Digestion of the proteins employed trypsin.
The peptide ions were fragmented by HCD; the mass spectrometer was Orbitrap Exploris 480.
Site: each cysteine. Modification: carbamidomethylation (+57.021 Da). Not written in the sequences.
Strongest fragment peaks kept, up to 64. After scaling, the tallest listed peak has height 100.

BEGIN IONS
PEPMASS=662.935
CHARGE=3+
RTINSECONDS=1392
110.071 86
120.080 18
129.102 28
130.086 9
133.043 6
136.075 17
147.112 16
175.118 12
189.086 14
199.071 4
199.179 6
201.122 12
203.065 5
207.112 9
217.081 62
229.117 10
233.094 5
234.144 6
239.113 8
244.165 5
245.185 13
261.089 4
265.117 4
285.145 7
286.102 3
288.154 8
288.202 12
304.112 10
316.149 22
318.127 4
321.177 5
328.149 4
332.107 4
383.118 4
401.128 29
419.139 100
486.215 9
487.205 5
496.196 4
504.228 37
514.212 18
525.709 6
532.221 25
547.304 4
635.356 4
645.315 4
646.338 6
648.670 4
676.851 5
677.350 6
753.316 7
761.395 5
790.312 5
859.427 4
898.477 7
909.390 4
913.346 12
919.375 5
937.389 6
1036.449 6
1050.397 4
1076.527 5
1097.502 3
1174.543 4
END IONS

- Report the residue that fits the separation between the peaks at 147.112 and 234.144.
  The residue mass of serine (S) is 87.032, which matches the gap of 87.032.

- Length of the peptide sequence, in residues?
  Number of residues: 17.

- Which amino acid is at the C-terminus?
  Lysine, written K.

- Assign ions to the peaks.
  {"y1 +K": 147.11, "y2 +S": 234.14, "y3 +S": 321.18, "y7": 753.32, "y8 +C": 913.35, "y9 +H": 1050.40, "y9++": 525.71, "b2 +HT": 239.11, "b7": 790.31, "b8 +F": 937.39, "y1-H2O": 129.10, "y1-NH3": 130.09, "b8-H2O": 919.38, "a8": 909.39, "int TDT": 318.13, "immonium H": 110.07, "immonium F": 120.08, "immonium C(cam)": 133.04}

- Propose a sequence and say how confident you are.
  HTDTFMGFHCGNTCSSK, probability 0.99

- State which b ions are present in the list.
  b2, b7 and b8.

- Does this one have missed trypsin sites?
  None were missed.

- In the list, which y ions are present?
  y1, y2, y3, y7, y8 and y9.

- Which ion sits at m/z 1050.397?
  At m/z 1050.397: y9, corresponding to the last 9 residues (HCGNTCSSK), charge 1+.